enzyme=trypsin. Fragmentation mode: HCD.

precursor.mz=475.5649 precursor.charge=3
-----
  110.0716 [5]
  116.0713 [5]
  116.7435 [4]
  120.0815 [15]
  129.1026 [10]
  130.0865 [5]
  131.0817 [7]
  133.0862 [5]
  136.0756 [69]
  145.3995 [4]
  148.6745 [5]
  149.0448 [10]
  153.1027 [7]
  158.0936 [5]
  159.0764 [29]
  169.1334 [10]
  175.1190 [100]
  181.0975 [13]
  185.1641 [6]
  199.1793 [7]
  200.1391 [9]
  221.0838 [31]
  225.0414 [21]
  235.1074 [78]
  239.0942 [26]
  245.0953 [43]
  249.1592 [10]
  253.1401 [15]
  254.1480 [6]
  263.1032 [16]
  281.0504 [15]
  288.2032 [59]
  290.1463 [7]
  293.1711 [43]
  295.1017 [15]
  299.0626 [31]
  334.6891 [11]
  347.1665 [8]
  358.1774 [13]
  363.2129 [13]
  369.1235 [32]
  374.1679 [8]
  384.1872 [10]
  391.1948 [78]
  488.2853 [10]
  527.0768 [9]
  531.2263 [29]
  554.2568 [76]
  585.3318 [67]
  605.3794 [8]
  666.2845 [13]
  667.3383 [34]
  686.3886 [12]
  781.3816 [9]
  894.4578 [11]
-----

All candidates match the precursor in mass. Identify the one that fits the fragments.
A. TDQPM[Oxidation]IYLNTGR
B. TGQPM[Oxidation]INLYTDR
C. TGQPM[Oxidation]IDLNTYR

Best fit: B

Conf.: almost certain, 99%
What each peak is: 131.0817 is a2, 136.0756 is imm. Y, 158.0936 is y1-NH3, 159.0764 is b2, 175.1190 is y1, 290.1463 is y2, 358.1774 is int PM[Oxidation]I, 374.1679 is y3-NH3, 384.1872 is b4, 391.1948 is y3, 531.2263 is b5, 554.2568 is y4, 667.3383 is y5, 781.3816 is y6, 894.4578 is y7